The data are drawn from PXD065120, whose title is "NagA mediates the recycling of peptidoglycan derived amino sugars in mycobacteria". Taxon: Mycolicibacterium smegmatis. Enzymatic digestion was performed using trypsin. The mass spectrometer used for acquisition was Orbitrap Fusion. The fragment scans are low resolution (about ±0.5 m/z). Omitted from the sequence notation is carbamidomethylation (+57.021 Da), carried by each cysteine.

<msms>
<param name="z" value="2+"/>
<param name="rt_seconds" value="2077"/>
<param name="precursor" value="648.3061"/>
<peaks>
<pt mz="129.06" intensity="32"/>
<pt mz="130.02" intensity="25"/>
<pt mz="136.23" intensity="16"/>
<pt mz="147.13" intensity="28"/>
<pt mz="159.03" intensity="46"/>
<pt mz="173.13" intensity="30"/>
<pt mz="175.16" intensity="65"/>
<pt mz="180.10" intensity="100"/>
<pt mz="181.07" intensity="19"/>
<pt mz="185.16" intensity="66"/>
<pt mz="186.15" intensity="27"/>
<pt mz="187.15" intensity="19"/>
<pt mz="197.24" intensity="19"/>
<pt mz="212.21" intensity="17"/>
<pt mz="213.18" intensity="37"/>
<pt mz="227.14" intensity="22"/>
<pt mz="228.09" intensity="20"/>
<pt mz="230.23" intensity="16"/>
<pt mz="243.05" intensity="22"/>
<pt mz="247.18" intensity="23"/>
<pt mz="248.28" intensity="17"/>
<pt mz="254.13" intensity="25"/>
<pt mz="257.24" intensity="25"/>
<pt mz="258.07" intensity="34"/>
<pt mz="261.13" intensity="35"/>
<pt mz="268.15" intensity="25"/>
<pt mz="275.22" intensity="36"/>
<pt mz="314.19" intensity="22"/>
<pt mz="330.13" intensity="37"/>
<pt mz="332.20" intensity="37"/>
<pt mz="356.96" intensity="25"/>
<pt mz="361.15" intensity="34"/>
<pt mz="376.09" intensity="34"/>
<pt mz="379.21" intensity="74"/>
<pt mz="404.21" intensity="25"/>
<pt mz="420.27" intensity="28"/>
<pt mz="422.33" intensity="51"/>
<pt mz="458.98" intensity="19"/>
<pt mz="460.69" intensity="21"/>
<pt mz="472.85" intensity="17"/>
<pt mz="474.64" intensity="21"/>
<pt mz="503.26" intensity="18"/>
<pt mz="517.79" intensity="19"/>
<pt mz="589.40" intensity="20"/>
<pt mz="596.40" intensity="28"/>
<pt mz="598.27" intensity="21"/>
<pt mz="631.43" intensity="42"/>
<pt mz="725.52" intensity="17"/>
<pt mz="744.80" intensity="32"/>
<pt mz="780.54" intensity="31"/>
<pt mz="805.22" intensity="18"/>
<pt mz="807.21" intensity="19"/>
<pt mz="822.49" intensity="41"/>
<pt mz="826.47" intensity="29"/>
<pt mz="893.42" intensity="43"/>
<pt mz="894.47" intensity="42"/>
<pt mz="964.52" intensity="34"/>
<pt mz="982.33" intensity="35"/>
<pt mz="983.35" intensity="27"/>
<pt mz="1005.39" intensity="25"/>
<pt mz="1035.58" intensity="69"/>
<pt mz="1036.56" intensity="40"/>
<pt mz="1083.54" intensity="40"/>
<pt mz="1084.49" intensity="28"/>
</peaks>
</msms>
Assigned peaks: y1 at 175.16 | y3 at 379.21 | y8 at 822.49 | y9 at 893.42 | y10 at 964.52 | y11 at 1035.58 | b2 at 261.13 | b3 at 332.20 | y3-H2O at 361.15 | b3-H2O at 314.19 | a6 at 503.26 | y11 isotope at 1036.56
Likeliest peptide: IM(ox)AAAGAAEDGFR
P(correct): 99%
Modified residues: oxidation on M2
Chemical formula: C54H86N16O19S
Monoisotopic mass: 1294.5976 Da
Error: +0.0 ppm
Share of listed intensity explained: 26%
Cleavages seen: 6 of 12
Taxon: Mycolicibacterium smegmatis
Observed mass: 1294.598 Da
Order not shown by the fragments: I1-M2, G6-D10, G11-F12